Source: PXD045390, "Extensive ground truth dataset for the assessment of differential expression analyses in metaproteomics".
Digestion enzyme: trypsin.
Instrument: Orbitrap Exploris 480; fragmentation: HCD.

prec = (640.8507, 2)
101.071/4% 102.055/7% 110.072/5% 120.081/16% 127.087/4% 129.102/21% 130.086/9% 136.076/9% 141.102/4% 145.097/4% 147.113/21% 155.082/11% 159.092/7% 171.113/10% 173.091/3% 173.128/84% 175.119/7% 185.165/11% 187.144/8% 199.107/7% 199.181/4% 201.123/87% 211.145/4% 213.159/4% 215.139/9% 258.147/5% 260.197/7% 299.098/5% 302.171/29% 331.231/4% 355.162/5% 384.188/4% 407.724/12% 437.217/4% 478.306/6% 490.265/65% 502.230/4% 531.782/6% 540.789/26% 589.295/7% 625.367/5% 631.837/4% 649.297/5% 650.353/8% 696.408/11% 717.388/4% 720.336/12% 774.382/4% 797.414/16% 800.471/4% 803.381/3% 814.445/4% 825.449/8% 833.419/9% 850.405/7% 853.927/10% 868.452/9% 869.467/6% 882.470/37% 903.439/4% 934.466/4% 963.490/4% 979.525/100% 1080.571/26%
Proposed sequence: SITPGEAFFAIK (near certain, 99%)
Elemental formula: C61H93N13O17
Calculated mass: 1279.6812 Da
Mass error: +4.4 ppm
Share of listed intensity explained: 76%
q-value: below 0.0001
Neutral mass: 1279.687 Da
Stretches of unproven order: S1-I2
Labelled peaks: imm E at 102.055, imm F at 120.081, PG-CO internal at 127.087, y1-H2O at 129.102, y1-NH3 at 130.086, y1 at 147.113, PG internal at 155.082, TP-CO internal at 171.113, a2 at 173.128, IT-CO internal at 187.144, TP internal at 199.107, b2 at 201.123, IT internal at 215.139, y2 at 260.197, b3 at 302.171, y3 at 331.231, PGEA internal at 355.162, AFFA internal at 437.217, y4 at 478.306, y9++ at 490.265, PGEAF internal at 502.230, y10-H2O++ at 531.782, y10++ at 540.789, y5 at 625.367, precursor-H2O++ at 631.837, PGEAFF internal at 649.297, y6 at 696.408, y7 at 825.449, y8 at 882.470, y9 at 979.525, y10 at 1080.571